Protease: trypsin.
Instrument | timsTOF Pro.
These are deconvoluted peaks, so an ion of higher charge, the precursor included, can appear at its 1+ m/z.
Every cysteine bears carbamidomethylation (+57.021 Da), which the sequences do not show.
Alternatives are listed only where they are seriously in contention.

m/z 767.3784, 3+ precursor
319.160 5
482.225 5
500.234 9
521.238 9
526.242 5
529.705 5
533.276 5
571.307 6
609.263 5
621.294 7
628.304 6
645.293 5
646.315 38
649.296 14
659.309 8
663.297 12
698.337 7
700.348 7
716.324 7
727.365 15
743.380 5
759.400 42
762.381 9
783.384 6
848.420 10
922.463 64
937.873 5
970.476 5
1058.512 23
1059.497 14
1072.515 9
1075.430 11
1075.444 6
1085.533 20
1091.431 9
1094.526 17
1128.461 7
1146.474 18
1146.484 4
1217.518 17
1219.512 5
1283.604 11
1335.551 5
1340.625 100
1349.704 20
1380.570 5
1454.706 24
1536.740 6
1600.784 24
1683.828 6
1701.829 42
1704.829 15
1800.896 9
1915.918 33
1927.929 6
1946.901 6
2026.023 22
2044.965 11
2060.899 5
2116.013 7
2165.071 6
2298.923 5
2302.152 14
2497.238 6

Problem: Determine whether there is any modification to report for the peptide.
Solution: No, none.

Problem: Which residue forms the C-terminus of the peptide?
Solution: It is lysine (K).

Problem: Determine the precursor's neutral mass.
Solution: Neutral mass = 3 × (m/z − 1.00728) = 2299.113 Da.

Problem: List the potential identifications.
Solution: LAAEDVTFIGPDTHAIQAMGDK (confidence 99%)

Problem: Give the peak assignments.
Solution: 319.160 (y3), 521.238 (y5), 649.296 (y6), 762.381 (y7), 970.476 (y9), 1283.604 (y12), 1340.625 (y13), 727.365 (y14++), 1600.784 (y15), 1701.829 (y16), 1800.896 (y17), 1915.918 (y18), 2044.965 (y19), 2116.013 (y20), 1058.512 (y20++), 500.234 (b5), 700.348 (b7), 1683.828 (y16-H2O), 482.225 (b5-H2O)